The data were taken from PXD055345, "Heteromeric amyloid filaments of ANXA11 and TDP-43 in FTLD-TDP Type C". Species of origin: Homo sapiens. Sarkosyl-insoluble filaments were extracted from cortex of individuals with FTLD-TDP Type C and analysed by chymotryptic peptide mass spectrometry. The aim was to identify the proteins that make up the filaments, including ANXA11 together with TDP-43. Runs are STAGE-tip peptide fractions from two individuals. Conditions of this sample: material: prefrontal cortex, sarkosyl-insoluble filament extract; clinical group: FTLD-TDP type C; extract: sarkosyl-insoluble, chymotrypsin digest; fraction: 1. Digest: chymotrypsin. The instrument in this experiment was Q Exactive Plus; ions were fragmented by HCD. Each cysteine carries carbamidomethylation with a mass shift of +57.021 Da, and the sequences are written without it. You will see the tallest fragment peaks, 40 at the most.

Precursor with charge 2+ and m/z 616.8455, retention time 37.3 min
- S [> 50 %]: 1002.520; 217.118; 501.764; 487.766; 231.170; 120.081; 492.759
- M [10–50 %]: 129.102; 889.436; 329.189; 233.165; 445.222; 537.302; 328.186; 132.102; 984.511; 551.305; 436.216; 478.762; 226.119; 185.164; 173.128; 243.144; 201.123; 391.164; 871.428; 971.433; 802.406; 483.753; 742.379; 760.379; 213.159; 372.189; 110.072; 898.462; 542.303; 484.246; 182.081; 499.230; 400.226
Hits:
  NKEKGSSASLVL [confident, 98%]
Molecular formula: C52H93N15O19; Calculated mass: 1231.6772 Da; Explained intensity: 48%; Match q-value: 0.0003; Protein match: Solute carrier family 25 member 3 (SLC25A3, Q00325); Species: Homo sapiens; Precursor neutral mass: 1231.676 Da
Peak identities: 132.102 is y1, 231.170 is y2, 243.144 is b2, 372.189 is b3, 802.406 is b8, 889.436 is b9, 445.222 is b9++, 1002.520 is b10, 501.764 is b10++, 213.159 is y2-H2O, 226.119 is b2-NH3, 871.428 is b9-H2O, 436.216 is b9-H2O++, 984.511 is b10-H2O, 492.759 is b10-H2O++, 173.128 is internal-SL-CO, 201.123 is internal-SL